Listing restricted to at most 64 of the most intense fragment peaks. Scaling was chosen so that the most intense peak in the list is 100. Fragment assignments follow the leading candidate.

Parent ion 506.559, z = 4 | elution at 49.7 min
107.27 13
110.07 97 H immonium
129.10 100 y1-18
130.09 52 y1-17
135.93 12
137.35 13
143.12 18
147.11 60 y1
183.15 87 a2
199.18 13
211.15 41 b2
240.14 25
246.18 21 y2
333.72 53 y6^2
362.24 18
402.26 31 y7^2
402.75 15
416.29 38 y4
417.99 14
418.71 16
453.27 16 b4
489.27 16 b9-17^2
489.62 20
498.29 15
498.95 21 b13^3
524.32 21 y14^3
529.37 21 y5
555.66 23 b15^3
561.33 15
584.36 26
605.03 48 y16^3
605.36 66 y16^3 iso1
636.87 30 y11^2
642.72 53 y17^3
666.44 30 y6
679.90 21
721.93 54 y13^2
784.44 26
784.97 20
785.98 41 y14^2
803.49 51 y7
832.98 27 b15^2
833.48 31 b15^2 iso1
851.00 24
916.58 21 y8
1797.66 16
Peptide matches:
1. PLLEKGIENLIHHIGIVK, firm, 99%
Modified residues: none
Molecular formula: C94H159N25O24
Theoretical neutral mass: 2022.1990 Da
Share of listed intensity explained: 77%
Protein: Formate--tetrahydrofolate ligase (fhs, A0A1M6DXT7)
Protein positions: 380-397
Neutral mass: 2022.207 Da
Termini: one end was not made by the enzyme

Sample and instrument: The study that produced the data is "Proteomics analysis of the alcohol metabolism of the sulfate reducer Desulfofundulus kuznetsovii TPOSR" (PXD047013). Biological source: Desulfofundulus sp. TPOSR. The sample: strain: TPOSR (DSM 110707); genome: GCF_011393055.1; material: cells; treatment: lactate (20 mM) as electron donor; time: mid-exponential phase. Digested with trypsin. Fragmentation: HCD; instrument: Orbitrap Exploris 480.